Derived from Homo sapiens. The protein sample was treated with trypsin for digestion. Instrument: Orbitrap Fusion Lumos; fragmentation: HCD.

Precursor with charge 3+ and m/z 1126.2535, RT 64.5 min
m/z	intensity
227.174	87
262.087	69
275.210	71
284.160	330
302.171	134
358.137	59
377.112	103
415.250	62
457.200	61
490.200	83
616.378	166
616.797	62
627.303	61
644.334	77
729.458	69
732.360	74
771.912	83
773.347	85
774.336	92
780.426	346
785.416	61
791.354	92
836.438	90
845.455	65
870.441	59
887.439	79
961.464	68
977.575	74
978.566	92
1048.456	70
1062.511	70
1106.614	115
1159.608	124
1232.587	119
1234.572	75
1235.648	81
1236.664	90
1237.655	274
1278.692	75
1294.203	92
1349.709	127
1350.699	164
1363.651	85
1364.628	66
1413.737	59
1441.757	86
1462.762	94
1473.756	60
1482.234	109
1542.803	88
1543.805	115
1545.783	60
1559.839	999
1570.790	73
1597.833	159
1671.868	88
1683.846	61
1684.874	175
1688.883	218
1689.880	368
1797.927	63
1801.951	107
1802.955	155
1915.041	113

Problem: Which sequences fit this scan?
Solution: TSLLDNM[Oxidation]IGVGDMVLLEPLNEETFINNLKK
Assignment confidence: 99%

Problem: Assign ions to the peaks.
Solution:
ion	m/z
y(2) +KK	275.210
y(5) +NNL	616.378
y(6) +I	729.458
y(8) +TF	977.575
y(9) +E	1106.614
y(10) +E	1235.648
y(11) +N	1349.709
y(12) +L	1462.762
y(13) +P	1559.839
y(13)++	780.426
y(15) +LE	1801.951
y(16) +L	1915.041
b(3) +TSL	302.171
b(4) +L	415.250
b(6) +DN	644.334
b(7) +M[Oxidation]	791.354
b(9) +IG	961.464
b(12) +VGD	1232.587
b(16)	1688.883
y(13)-NH3	1542.803
y(13)-NH3++	771.912
y(14)-NH3	1671.868
y(14)-NH3++	836.438
b(3)-H2O	284.160
b(6)-NH3	627.303
b(7)-H2O	773.347
b(7)-NH3	774.336
internal LL	227.174
internal NM[Oxidation]	262.087
internal DNM[Oxidation]	377.112
y(13)-NH3 M+1	1543.805
b(16) M+1	1689.880
y(15) M+1	1802.955